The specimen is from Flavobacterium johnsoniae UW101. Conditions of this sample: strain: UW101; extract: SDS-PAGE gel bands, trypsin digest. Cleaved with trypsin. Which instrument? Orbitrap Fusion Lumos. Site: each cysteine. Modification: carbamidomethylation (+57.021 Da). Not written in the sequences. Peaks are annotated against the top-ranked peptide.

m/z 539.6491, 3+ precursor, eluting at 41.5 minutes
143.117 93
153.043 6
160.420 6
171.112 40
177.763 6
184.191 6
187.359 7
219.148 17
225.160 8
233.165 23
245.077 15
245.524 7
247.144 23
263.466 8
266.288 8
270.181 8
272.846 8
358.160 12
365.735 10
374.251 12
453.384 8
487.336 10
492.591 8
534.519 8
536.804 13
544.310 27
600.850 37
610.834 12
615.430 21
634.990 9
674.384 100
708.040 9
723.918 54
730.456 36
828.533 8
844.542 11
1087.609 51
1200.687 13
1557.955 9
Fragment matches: y3 +ARK = 374.251; y4 +I = 487.336; y5 +K = 615.430; y6 +D = 730.456; y6²⁺ = 365.735; y9 +DEI = 1087.609; y9²⁺ = 544.310; y10 +I = 1200.687; y10²⁺ = 600.850; y11²⁺ +F = 674.384; y12²⁺ +V = 723.918; b2 +GI = 171.112; b3 +V = 270.181; a2 = 143.117; int. VF-CO = 219.148; int. DE = 245.077; int. VF = 247.144; int. IDE = 358.160
Interpretation: GIVFIDEIDKIARK, probability 0.99
Modified residues: none; Chemical formula: C74H125N19O21; Calculated mass: 1615.9297 Da; Matched intensity: 75%; Backbone bonds with an ion: 8 of 13; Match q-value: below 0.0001; Protein: ATP-dependent Clp protease ATP-binding subunit ClpX (clpX, A5FJ88); Precursor neutral mass: 1615.925 Da